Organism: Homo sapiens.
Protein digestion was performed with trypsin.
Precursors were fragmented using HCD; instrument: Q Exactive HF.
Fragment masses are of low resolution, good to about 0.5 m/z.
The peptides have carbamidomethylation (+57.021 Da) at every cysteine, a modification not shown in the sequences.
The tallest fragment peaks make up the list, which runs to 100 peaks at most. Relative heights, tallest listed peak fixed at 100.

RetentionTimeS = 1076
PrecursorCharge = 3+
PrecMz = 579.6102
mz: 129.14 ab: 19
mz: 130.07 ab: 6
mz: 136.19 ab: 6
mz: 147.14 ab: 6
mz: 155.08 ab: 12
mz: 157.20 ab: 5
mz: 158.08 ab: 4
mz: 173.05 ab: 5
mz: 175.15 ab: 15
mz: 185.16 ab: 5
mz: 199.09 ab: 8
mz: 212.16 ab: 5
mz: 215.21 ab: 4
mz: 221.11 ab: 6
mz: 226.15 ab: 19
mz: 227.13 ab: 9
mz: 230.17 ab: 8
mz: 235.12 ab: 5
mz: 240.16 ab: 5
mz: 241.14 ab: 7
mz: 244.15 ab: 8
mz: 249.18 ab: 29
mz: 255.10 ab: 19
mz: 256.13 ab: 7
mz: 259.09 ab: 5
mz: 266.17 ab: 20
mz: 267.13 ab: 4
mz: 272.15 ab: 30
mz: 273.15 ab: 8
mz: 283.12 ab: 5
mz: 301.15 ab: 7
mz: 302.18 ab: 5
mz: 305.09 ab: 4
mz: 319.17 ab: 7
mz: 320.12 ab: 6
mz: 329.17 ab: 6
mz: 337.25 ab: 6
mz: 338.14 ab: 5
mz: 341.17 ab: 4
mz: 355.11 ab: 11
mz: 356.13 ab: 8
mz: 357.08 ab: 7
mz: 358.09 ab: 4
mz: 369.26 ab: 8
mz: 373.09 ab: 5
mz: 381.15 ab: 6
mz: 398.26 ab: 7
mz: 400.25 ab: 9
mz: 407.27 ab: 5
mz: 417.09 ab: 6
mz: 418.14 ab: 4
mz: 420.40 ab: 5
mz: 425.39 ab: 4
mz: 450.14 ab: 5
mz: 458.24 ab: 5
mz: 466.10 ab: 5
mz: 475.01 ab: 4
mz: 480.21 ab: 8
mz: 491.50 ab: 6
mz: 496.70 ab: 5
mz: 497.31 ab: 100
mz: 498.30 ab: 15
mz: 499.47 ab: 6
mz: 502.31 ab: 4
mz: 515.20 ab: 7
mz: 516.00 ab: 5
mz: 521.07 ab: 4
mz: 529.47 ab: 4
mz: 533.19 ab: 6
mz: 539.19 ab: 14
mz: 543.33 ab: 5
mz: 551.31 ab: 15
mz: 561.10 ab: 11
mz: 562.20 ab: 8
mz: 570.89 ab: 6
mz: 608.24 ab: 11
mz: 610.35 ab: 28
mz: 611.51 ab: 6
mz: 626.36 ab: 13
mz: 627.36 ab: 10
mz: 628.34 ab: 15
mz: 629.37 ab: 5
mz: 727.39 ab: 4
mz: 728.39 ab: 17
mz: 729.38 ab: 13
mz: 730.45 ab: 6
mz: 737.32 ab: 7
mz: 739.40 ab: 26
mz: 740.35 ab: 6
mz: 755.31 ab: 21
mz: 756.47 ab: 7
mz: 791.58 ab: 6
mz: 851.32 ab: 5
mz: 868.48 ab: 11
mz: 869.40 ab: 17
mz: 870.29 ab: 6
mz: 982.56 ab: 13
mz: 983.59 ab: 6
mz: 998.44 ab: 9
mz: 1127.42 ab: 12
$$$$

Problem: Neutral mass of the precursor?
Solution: Multiplying (m/z − 1.00728) by 3 gives a neutral mass of 1735.809 Da.

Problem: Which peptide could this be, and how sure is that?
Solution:
- HQASDSENEELPKPR 99%

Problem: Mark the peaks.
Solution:
- y1, 175.15
- y4++ or b2-NH3, 249.18
- y2-NH3, 255.10
- b2, 266.17
- y2, 272.15
- b3-H2O, 319.17
- b3, 337.25
- y3, 400.25
- y4-NH3, 480.21
- y4, 497.31
- y4 isotope, 498.30
- b5, 539.19
- b6-H2O, 608.24
- y5, 610.35
- y5 isotope, 611.51
- b6, 626.36
- b7-H2O, 737.32
- y6, 739.40
- y6 isotope, 740.35
- b7, 755.31
- b7 isotope, 756.47
- b8-H2O, 851.32
- y7, 868.48
- b8, 869.40
- b8 isotope, 870.29
- y8, 982.56
- y8 isotope, 983.59
- b9, 998.44
- b10, 1127.42

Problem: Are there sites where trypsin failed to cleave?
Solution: No, none.

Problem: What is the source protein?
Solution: Protein IWS1 homolog (IWS1, Q96ST2), residues 232 to 246.

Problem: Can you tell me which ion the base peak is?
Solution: The peak at m/z 497.31 belongs to y4, i.e. the last 4 residues (PKPR), charge 1+.